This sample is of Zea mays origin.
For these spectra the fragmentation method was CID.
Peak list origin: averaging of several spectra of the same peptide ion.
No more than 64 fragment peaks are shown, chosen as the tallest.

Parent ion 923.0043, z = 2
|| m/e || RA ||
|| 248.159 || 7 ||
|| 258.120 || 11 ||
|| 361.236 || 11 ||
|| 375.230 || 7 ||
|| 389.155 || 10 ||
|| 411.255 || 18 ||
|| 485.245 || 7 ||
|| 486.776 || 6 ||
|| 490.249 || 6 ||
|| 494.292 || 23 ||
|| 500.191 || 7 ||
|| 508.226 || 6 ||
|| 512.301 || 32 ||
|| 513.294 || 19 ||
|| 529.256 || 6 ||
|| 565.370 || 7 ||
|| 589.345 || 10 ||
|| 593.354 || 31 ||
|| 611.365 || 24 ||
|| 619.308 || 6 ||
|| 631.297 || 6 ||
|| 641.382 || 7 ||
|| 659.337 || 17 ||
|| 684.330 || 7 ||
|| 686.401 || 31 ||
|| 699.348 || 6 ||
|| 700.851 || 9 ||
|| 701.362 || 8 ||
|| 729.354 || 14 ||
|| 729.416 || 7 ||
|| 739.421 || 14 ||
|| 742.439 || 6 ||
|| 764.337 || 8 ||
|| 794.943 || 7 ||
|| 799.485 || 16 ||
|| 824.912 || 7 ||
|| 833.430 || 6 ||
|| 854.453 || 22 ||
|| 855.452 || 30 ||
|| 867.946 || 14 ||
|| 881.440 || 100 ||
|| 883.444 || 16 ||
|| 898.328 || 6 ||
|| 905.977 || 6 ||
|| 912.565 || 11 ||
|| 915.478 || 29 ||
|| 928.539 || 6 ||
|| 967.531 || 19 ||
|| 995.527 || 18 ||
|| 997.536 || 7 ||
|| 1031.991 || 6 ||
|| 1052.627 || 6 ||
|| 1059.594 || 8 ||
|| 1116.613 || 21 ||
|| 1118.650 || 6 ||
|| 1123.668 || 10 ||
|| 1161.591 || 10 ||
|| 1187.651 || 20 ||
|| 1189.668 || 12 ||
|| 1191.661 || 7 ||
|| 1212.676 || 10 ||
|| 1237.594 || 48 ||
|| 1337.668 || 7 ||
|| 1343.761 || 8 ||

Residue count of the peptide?
Peptide length = 17 residues.

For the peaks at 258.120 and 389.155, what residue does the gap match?
The match is methionine (M): gap 131.035, residue mass 131.040.

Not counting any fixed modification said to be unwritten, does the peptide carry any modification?
Yes. Modification(s): oxidation on M9.

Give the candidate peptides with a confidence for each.
WAMLGVAGM[Oxidation]LIPEVLTK, 99%

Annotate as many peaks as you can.
686.40 y6
1116.61 y10
1187.65 y11
799.49 y7
729.35 b7
361.24 y3
912.57 y8
258.12 b2
1123.67 y11-64
389.16 b3
589.35 y5
1059.59 y9
701.36 a7
1343.76 y13
248.16 y2
1052.63 y10-64

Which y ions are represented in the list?
y2, y3, y5, y6, y7, y8, y9, y10, y11 and y13.

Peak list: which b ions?
b2, b3 and b7.

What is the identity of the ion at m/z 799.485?
Identity of m/z 799.485: y7 - the last 7 residues (IPEVLTK), charge 1+.